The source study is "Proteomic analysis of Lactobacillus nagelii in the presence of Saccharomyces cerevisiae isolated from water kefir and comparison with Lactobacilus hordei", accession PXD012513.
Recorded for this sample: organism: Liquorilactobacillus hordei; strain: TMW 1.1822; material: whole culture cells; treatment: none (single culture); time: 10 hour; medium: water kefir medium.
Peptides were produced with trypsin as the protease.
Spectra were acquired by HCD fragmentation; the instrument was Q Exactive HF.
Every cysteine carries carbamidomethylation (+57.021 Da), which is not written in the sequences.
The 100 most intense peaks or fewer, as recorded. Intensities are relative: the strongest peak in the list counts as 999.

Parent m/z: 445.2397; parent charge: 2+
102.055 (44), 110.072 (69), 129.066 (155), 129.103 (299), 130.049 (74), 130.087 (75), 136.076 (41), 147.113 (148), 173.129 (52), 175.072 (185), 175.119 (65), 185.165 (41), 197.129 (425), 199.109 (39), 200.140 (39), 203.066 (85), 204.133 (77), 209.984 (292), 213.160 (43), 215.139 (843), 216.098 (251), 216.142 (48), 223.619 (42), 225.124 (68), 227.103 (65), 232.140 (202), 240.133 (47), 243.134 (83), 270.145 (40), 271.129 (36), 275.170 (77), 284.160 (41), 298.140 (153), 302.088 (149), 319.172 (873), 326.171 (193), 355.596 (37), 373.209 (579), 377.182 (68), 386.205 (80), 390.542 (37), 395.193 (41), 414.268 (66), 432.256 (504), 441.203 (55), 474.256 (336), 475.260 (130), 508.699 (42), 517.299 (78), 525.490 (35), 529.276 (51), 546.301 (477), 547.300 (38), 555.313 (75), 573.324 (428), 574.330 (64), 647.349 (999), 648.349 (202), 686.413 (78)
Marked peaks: 102.055 (a1); 175.119 (y1); 215.139 (a2); 216.098 (TN internal); 216.142 (a2 isotope); 225.124 (b2-H2O); 232.140 (y2); 243.134 (b2); 319.172 (y3); 326.171 (b3-H2O); 432.256 (y4); 441.203 (b4-NH3); 529.276 (y5-NH3); 546.301 (y5); 547.300 (y5 isotope); 647.349 (y6); 648.349 (y6 isotope)
Sequence: EITNISGR
ID confidence: 0.99
Calculated monoisotopic mass: 888.4665 Da
Precursor error: -1.9 ppm
Matched intensity: 50%
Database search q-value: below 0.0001
Measured neutral mass: 888.465 Da
Residues the ladder does not order: E1-I2